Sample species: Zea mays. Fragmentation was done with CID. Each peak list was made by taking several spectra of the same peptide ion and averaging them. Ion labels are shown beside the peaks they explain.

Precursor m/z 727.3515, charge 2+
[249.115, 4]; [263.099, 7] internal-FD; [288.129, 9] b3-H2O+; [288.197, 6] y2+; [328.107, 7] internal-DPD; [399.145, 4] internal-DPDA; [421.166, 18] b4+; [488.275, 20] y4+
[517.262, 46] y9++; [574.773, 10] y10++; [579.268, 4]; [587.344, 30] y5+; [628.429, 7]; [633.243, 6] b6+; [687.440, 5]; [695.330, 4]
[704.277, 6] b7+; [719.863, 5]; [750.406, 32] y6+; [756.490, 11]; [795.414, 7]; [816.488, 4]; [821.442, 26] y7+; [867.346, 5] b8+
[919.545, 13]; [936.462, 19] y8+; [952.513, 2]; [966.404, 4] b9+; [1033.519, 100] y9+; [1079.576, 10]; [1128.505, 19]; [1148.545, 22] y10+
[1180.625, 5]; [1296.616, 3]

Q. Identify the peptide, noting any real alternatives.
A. ASFDPDAYVAELR [almost certain, 99%]